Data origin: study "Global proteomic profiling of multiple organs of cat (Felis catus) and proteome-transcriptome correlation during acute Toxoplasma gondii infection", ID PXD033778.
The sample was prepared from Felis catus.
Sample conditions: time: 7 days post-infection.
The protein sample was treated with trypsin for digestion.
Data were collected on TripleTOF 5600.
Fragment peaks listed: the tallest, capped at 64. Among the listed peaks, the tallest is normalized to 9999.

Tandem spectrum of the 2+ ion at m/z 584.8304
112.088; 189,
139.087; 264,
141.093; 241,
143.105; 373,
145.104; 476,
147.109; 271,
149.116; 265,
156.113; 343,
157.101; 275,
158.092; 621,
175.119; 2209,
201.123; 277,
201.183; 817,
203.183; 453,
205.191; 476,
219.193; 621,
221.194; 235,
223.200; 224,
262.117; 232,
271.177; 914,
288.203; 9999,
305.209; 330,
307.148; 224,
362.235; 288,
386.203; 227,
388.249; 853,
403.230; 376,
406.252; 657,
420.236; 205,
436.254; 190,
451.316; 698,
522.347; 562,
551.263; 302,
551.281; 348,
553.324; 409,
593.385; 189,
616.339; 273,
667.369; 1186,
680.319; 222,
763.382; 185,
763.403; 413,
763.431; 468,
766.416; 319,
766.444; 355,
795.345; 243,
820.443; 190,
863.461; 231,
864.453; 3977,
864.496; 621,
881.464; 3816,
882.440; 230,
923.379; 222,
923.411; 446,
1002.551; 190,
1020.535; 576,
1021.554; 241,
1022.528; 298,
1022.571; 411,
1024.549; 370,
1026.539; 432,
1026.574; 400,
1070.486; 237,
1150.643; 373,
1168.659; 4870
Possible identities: {"[iTRAQ8plex]-FTNVDIR": "likely", "[iTRAQ8plex]-TFNVDIR": "long shot"}
The order of two neighbouring residues is in doubt.
Measured neutral mass: 1167.646 Da
Fragment ions (best match): 288.203 [y2], 1168.659 [prec], 881.464 [b5], 175.119 [y1], 667.369 [b3], 271.177 [y2-NH3], 158.092 [y1-NH3], 553.324 [b2], 403.230 [y3], 766.444 [b4], 305.209 [cleaved tag], 616.339 [y5], 863.461 [b5-H2O], 386.203 [y3-NH3], 112.088 [immonium R-NH3]